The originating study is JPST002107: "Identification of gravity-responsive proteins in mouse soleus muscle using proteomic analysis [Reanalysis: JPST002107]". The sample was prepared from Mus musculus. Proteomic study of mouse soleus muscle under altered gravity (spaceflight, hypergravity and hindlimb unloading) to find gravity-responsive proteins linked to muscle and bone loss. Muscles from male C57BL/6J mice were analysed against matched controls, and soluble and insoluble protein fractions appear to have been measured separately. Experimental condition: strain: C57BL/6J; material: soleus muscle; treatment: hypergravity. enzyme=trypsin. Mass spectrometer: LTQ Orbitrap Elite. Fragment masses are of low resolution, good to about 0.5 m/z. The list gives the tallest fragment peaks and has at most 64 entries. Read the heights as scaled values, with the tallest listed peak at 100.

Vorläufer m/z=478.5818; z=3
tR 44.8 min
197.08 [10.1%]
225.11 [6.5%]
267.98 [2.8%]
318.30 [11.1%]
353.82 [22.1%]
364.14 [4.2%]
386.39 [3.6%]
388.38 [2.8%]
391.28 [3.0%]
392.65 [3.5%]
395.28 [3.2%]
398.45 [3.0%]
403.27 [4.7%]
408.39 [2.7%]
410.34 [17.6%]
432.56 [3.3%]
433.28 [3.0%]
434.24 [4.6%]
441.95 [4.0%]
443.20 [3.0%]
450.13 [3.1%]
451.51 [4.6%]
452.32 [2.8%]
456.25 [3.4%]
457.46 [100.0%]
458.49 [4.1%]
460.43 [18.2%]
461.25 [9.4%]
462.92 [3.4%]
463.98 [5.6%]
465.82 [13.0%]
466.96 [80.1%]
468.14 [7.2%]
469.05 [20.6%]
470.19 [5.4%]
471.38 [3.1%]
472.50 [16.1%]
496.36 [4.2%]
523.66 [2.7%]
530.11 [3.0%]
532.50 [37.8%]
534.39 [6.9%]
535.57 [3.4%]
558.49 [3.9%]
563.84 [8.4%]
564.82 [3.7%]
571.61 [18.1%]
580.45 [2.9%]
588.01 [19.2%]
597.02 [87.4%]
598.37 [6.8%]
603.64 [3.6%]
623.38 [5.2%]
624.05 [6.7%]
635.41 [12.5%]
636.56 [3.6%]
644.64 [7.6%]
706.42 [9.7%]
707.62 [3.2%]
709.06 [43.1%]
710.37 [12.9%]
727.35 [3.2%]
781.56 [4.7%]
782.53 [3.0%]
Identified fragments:
403.27  y_3
534.39  y_4
635.41  y_5
318.30  y_5++
706.42  y_6
353.82  y_6++
410.34  y_7++
532.50  y_9++
597.02  y_10++
465.82  y_8-H2O++
588.01  y_10-H2O++
710.37  b_6-H2O
636.56  y_5 isotope
Best hit: QLEDELATMQKK [99%]
Modified residues: none | Calculated monoisotopic mass: 1432.7232 Da | Precursor error: +0.3 ppm | Share of listed intensity explained: 35% | Cleavages seen: 7 of 11 | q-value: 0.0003 | Protein: Tropomyosin alpha-3 chain (Tpm3, P21107) | Organism: Mus musculus | Residues the ladder does not order: Q1-L2, D4-E5, Q10-K12